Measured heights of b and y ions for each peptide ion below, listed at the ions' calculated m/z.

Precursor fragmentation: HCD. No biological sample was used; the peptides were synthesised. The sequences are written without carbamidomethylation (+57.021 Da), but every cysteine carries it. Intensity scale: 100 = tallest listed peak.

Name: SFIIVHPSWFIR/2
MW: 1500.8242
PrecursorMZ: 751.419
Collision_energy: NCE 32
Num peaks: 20
175.1190 10 y1+
235.1077 49 b2+
288.2030 2 y2+
348.1918 74 b3+
403.2214 3 y6++
461.2758 31 b4+
471.7509 18 y7++
521.2851 4 y8++
560.3442 9 b5+
577.8271 8 y9++
621.3508 2 y4+
634.3691 7 y10++
697.4032 8 b6+
707.9033 1 y11++
708.3828 7 y5+
805.4355 100 y6+
942.4944 63 y7+
1041.5629 40 y8+
1154.6470 20 y9+
1267.7310 5 y10+

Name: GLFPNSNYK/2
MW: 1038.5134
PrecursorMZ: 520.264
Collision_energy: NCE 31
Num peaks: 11
147.1128 2 y1+
171.1128 12 b2+
310.1761 2 y2+
318.1812 4 b3+
361.6770 44 y6++
424.2191 2 y3+
435.2112 29 y7++
511.2511 9 y4+
625.2940 14 y5+
722.3468 100 y6+
869.4152 18 y7+

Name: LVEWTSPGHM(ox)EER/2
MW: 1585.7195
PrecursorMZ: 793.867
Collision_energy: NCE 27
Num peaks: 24
175.1190 9 y1+
213.1598 44 b2+
304.1616 12 y2+
342.2024 44 b3+
433.2041 6 y3+
436.1900 12 y7++
479.7060 12 y8++
528.2817 12 b4+
530.2299 6 y9++
580.2396 9 y4+
623.2695 44 y10++
629.3293 12 b5+
687.7908 68 y11++
716.3614 6 b6+
717.2985 3 y5+
737.3250 18 y12++
774.3199 9 y6+
871.3727 100 y7+
958.4047 62 y8+
1007.4945 3 b9+
1059.4524 59 y9+
1245.5317 24 y10+
1283.5725 6 b11+
1374.5743 18 y11+

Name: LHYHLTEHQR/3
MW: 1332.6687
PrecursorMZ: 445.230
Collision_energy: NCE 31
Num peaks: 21
175.1190 30 y1+
220.6219 20 y3++
251.1503 91 b2+
276.1399 18 b4++
303.1775 18 y2+
332.6819 2 b5++
335.6670 16 y5++
383.2057 8 b6++
392.2090 17 y6++
414.2136 40 b3+
440.2365 50 y3+
460.7385 59 y7++
542.2701 85 y8++
551.2725 31 b4+
569.2791 55 y4+
610.7996 32 y9++
670.3267 100 y5+
765.4042 5 b6+
783.4108 77 y6+
920.4697 23 y7+
1083.5330 3 y8+

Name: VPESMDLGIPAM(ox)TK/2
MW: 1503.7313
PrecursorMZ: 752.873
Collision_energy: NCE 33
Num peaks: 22
147.1128 4 y1+
197.1284 19 b2+
248.1605 9 y2+
326.1711 10 b3+
395.1959 12 y3+
413.2031 6 b4+
466.2330 4 y4+
544.2435 2 b5+
563.2858 100 y5+
659.2705 7 b6+
676.3698 5 y6+
703.3387 15 y13++
733.3913 23 y7+
772.3546 2 b7+
829.3760 4 b8+
846.4753 10 y8+
942.4601 5 b9+
961.5023 10 y9+
1092.5427 4 y10+
1179.5748 10 y11+
1308.6174 5 y12+
1405.6702 1 y13+

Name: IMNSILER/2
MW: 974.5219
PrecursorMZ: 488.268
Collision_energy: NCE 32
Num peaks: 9
175.1190 9 y1+
245.1318 9 b2+
304.1616 4 y2+
359.1747 2 b3+
417.2456 12 y3+
530.3297 10 y4+
617.3617 21 y5+
731.4046 100 y6+
862.4451 48 y7+

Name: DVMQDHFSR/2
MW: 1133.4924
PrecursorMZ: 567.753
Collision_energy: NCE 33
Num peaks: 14
175.1190 19 y1+
215.1026 43 b2+
262.1510 19 y2+
273.6428 5 y4++
346.1431 7 b3+
395.1855 9 y6++
409.2194 24 y3+
460.7058 72 y7++
510.2400 15 y8++
546.2783 89 y4+
661.3052 66 y5+
726.2875 4 b6+
789.3638 78 y6+
920.4043 100 y7+

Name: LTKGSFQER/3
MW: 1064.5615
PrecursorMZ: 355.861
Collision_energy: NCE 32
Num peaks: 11
175.1190 36 y1+
215.1390 2 b2+
304.1616 23 y2+
426.2221 11 y7++
432.2201 26 y3+
476.7460 2 y8++
487.2875 2 b5+
579.2885 9 y4+
666.3206 13 y5+
723.3420 100 y6+
851.4370 2 y7+

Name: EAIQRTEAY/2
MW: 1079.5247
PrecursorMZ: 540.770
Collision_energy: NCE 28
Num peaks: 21
182.0812 100 y1+
201.0870 35 b2+
253.1183 64 y2+
314.1711 6 b3+
350.1928 5 b6++
382.1609 2 y3+
384.1878 3 y6++
414.7141 6 b7++
440.7298 22 y7++
442.2296 1 b4+
450.2327 5 b8++
476.2484 1 y8++
483.2086 2 y4+
598.3307 5 b5+
639.3097 37 y5+
699.3784 13 b6+
767.3682 64 y6+
828.4210 31 b7+
880.4523 33 y7+
899.4581 24 b8+
951.4894 5 y8+

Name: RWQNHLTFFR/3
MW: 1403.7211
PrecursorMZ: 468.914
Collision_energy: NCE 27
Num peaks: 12
175.1190 3 y1+
322.1874 1 y2+
361.6777 32 b5++
410.7269 4 y6++
418.2197 9 b6++
468.7436 5 b7++
469.2558 100 y3+
471.2463 3 b3+
570.3035 45 y4+
585.2892 16 b4+
683.3875 17 y5+
722.3481 12 b5+

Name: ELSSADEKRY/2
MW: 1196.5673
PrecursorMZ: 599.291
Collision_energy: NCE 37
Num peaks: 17
182.0812 2 y1+
243.1339 12 b2+
330.1660 2 b3+
338.1823 9 y2+
355.6770 3 y5++
391.1956 8 y6++
434.7116 13 y7++
466.2773 29 y3+
478.2276 18 y8++
508.7540 5 b9++
534.7697 4 y9++
595.3198 38 y4+
710.3468 37 y5+
781.3839 35 y6+
868.4159 44 y7+
955.4479 100 y8+
1068.5320 3 y9+